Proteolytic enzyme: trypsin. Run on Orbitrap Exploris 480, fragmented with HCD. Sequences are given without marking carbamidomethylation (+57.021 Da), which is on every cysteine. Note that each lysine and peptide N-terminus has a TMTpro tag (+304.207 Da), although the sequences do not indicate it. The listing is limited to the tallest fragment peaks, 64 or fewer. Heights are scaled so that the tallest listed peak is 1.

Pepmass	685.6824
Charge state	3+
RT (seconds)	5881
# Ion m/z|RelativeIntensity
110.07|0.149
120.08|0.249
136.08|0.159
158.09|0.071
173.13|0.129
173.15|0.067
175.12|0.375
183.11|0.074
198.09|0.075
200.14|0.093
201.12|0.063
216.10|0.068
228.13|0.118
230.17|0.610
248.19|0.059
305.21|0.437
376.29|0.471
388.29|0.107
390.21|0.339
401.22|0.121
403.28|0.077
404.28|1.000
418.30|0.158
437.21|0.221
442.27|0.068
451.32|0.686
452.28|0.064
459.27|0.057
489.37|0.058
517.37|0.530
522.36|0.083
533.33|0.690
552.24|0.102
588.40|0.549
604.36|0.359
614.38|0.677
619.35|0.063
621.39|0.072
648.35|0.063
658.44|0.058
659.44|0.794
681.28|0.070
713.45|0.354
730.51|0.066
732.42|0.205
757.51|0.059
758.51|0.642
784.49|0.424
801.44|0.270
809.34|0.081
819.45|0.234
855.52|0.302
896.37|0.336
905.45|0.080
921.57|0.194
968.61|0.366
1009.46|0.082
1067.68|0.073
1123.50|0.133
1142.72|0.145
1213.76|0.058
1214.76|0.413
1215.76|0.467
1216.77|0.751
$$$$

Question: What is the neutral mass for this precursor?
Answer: Neutral mass = 3 × (m/z − 1.00728) = 2054.025 Da.

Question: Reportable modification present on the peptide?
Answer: No, there is none to report.

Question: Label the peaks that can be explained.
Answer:
y1 +R	175.12
y3 +FD	437.21
y4 +D	552.24
y5 +E	681.28
y6 +Q	809.34
y7 +S	896.37
y8 +L	1009.46
y9 +N	1123.50
b1 +L	418.30
b2 +D	533.33
b3 +A	604.36
b4 +Q	732.42
b5 +S	819.45
y1-NH3	158.09
b5-H2O	801.44
imm(F)	120.08
intact tag	305.21

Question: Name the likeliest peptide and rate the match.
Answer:
  LDAQSLNLSQEDFDR (prob. 99%)

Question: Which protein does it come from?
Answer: Rab5 GDP/GTP exchange factor (RABGEF1, Q9UJ41), residues 369 to 383.

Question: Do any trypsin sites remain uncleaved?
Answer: Zero missed sites.

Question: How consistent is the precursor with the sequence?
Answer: The error is +0.6 ppm, given a calculated m/z of 685.6820.

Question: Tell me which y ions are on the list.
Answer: y1, y3, y4, y5, y6, y7, y8 and y9.